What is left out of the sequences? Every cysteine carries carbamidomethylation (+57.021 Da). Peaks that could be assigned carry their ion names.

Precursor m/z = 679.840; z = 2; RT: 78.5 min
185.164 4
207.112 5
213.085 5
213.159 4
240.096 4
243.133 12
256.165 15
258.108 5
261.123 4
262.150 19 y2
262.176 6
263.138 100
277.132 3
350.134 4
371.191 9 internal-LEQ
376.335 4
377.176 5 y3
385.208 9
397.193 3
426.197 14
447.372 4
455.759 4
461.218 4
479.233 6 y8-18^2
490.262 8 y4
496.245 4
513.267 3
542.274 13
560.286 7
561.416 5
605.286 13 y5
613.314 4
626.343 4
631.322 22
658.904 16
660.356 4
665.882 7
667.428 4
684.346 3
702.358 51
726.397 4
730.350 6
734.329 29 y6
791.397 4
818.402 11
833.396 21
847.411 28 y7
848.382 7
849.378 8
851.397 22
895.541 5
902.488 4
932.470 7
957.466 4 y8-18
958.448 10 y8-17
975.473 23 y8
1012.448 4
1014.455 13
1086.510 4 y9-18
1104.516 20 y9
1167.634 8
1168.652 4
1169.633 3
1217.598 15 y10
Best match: (+42.01)-VLEQLEDLDSR
Estimated probability: 99%
Other possibilities: nothing close
Theoretical neutral mass: 1357.6725 Da
Matched intensity: 28%
Cleavages seen: 9 of 10
Order not shown by the fragments: S10-R11

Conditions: The sample comes from Homo sapiens. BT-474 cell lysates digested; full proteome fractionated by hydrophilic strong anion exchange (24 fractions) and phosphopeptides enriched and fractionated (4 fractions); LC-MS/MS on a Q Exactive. Experimental condition: strain: BT-474; material: cultured breast cancer cells; extract: full proteome, hydrophilic strong anion exchange fractionation; fraction: 19. The proteins underwent trypsin digestion. The fragments were produced by HCD.